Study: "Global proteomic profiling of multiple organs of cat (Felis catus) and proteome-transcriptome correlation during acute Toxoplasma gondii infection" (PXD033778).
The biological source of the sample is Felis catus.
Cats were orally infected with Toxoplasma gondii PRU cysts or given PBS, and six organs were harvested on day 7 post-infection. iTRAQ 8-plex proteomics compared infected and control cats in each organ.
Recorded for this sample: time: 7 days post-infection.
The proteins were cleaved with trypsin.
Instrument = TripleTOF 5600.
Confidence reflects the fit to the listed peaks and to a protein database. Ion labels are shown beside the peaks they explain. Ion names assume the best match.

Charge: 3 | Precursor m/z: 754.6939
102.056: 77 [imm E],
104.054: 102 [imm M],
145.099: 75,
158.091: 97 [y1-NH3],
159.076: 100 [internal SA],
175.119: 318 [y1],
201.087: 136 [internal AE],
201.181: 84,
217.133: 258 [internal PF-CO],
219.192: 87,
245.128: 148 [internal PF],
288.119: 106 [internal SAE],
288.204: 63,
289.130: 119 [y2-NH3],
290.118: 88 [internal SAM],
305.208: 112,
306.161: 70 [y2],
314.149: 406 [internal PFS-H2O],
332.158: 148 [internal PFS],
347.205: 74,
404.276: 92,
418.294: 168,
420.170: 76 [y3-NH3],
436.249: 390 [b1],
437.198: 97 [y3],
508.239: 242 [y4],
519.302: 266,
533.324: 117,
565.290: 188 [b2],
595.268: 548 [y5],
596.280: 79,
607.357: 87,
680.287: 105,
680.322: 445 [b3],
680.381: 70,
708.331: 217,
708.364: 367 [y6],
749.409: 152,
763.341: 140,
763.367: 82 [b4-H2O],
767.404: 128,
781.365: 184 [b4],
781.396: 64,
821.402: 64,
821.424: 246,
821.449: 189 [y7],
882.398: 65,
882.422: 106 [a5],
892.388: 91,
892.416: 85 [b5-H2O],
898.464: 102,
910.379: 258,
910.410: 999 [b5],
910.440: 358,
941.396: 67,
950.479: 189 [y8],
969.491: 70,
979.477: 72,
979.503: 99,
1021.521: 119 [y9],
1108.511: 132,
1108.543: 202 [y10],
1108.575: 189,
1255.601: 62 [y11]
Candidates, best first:
1) [+304.2054]-MEDTEPFSAELLSAMMR: 99%
Modified residues: an iTRAQ 8-plex tag on the N-terminus | Chemical formula: C89[13C]7H156N23[15N]O32S3 | Calculated mass: 2261.0685 Da | Precursor mass error: -3.8 ppm | Bond coverage: 16 of 16 | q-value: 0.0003 | From protein: Guanine nucleotide-binding protein G(o) subunit alpha (GNAO1, A0ABI7W0X8) | Species: Felis catus | Residues whose order the peaks leave open: none